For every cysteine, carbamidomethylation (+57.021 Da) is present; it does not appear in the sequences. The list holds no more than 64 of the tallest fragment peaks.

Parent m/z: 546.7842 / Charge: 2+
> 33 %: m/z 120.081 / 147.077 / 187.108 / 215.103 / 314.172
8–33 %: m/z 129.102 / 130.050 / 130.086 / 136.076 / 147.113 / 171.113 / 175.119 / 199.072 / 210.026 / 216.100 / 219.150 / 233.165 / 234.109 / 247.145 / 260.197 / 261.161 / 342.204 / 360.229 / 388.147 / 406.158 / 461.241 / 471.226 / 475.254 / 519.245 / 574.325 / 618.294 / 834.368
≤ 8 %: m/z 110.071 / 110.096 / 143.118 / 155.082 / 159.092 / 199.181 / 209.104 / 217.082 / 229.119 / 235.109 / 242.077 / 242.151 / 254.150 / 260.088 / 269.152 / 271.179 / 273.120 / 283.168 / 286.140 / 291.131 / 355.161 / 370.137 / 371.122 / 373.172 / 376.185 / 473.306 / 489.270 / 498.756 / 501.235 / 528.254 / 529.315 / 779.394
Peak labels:
- 147.077: y1 +Q
- 234.109: y2 +S
- 291.131: y3 +G
- 406.158: y4 +D
- 519.245: y5 +I
- 779.394: y7 +FL
- 215.103: b2 +DV
- 314.172: b3 +V
- 461.241: b4 +F
- 574.325: b5 +L
- 130.050: y1-NH3
- 216.100: y2-H2O
- 217.082: y2-NH3
- 273.120: y3-H2O
- 388.147: y4-H2O
- 501.235: y5-H2O
- 187.108: a2
- 219.150: internal VF-CO
- 229.119: internal ID
- 233.165: internal FL-CO
- 242.077: internal DGS-H2O
- 247.145: internal VF
- 260.088: internal DGS
- 261.161: internal FL
- 286.140: internal IDG
- 342.204: internal LID
- 360.229: internal VFL
- 373.172: internal IDGS
- 489.270: internal FLID
- 120.081: imm F
Likeliest peptide: DVVFLIDGSQ (confidence 99%)
Formula: C49H77N11O17; Theoretical neutral mass: 1091.5499 Da; Explained intensity: 71%; From protein: Collagen alpha-3(VI) chain (COL6A3, P12111); Protein positions: 1233-1242; Peptide ends: one end was not made by the enzyme

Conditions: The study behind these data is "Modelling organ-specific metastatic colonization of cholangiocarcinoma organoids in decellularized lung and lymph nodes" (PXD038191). Sample: Homo sapiens. Experimental condition: material: decellularized lung tissue. Protein digestion was performed with trypsin. Fragmentation: HCD; instrument: Orbitrap Fusion Lumos.